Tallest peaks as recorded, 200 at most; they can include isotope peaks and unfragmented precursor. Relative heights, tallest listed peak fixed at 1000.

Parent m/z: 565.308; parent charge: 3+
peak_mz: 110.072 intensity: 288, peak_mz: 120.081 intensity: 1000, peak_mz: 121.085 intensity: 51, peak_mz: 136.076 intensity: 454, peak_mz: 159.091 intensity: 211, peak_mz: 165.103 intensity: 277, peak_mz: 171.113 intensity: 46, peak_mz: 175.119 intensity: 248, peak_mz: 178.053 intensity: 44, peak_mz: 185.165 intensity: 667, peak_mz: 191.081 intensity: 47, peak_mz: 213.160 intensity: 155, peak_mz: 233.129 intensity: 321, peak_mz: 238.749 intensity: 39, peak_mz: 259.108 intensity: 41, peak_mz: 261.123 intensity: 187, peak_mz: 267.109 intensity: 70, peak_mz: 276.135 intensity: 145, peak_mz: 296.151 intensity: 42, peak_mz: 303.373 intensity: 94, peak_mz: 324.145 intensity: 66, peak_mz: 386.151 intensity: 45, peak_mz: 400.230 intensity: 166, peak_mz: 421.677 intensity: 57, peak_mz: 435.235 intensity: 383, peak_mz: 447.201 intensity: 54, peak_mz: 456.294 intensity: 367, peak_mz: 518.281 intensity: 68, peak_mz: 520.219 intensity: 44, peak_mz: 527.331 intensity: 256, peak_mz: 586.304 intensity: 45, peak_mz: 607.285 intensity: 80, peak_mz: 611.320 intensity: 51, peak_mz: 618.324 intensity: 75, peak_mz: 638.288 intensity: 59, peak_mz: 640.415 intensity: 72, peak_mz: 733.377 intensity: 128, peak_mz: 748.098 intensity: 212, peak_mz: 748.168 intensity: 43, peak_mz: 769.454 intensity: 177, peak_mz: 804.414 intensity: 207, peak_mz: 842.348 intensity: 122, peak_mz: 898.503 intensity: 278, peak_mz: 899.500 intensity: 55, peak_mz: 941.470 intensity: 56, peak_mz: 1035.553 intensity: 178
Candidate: VLPYWHEEIAPAIR
ID confidence: confident, 99%
Close rivals: none
Elemental formula: C81H120N20O20
Theoretical neutral mass: 1692.8988 Da
Matched intensity: 56%
Backbone bonds with an ion: 9 of 13
Order taken from the database: V1-L2, P3-Y4, P11-I13
Peak identities: [(110.072, "immonium H"), (136.076, "immonium Y"), (159.091, "immonium W"), (175.119, "y1"), (185.165, "a2"), (213.160, "b2"), (233.129, "int PY-CO"), (261.123, "int PY"), (267.109, "int HE"), (296.151, "int WH-CO"), (324.145, "int WH"), (447.201, "int PYW"), (456.294, "y4"), (518.281, "y9++"), (527.331, "y5"), (611.320, "y10++"), (640.415, "y6"), (769.454, "y7"), (842.348, "int PYWHEE"), (898.503, "y8"), (899.500, "y8 13C"), (1035.553, "y9")]

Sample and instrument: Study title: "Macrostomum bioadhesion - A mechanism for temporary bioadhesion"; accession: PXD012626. Sample source (organism): Macrostomum lignano. Sample details: strain: DV1; material: tail tissue; extract: deglycosylated. The peptides come from proteins digested with trypsin. Run on Q Exactive, fragmented with HCD.